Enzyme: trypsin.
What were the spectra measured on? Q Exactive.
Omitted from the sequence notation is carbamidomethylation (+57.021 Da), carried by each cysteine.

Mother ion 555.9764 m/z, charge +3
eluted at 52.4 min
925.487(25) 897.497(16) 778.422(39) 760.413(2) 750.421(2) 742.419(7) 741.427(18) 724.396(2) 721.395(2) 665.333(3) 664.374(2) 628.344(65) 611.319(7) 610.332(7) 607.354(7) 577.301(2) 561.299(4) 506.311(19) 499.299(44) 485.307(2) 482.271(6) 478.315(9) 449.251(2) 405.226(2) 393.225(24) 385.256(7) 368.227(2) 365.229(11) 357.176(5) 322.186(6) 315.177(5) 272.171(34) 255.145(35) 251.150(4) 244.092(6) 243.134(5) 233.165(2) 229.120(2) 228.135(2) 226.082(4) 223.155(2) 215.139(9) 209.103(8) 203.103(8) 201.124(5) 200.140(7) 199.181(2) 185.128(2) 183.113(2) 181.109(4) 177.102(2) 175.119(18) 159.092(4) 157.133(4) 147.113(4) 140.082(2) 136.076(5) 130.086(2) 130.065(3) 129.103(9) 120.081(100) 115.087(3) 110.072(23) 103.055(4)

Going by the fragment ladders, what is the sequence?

Precursor m/z 555.9764, charge 3+, neutral mass 1664.907 Da.

Reading from the C-terminal end, the y series starts at water plus a proton (19.018):
y1 175.119: +156.101 = R
y2 272.171: +97.052 = P
y3 385.256: +113.085 = L/I
y4 499.299: +114.043 = N
y5 628.344: +129.045 = E
y6 741.427: +113.083 = L/I
Spacing between the final y ion and MH+: 924.49 = a gap of unknown composition

b ladder as read from the N-terminus, with a proton (1.007) as the base:
b2 185.128: +184.121 = perhaps A + L/I (order unknown)
b4 393.225: +208.097 = perhaps A + H (order unknown)
b5 506.311: +113.086 = L/I
b6 607.354: +101.043 = T
b7 664.374: +57.020 = G
b8 721.395: +57.021 = G
b9 778.422: +57.027 = G
b10 925.487: +147.065 = F

Result: [gap 184.121][gap 208.097]LTGGGFLENLPR, incomplete where a mass is shown. L stands for leucine or isoleucine, which have the same mass.

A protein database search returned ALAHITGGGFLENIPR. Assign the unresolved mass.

AL accounts for the 184.121 gap (calc. 184.121).
AH accounts for the 208.097 gap (calc. 208.096).
Peptide mass: 1664.900 Da (calculated).

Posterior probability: 0.99
Fragment annotation: [(110.07, "imm. H"), (120.08, "imm. F"), (157.13, "a2"), (175.12, "y1"), (181.11, "AH-CO internal"), (185.13, "b2"), (200.14, "NI-CO internal"), (209.10, "AH internal"), (215.14, "IT internal"), (223.16, "HI-CO internal"), (226.08, "EN-H2O internal"), (228.14, "NI internal"), (243.13, "LE internal"), (244.09, "EN internal"), (251.15, "HI internal"), (255.15, "y2-NH3"), (272.17, "y2"), (322.19, "LAH internal"), (357.18, "LEN internal"), (365.23, "a4"), (368.23, "y3-NH3"), (385.26, "y3"), (393.23, "b4"), (478.32, "a5"), (482.27, "y4-NH3"), (499.30, "y4"), (506.31, "b5"), (607.35, "b6"), (610.33, "y5-H2O"), (611.32, "y5-NH3"), (628.34, "y5"), (664.37, "b7"), (721.40, "b8"), (724.40, "y6-NH3"), (741.43, "y6"), (750.42, "a9"), (760.41, "b9-H2O"), (778.42, "b9"), (897.50, "a10"), (925.49, "b10")]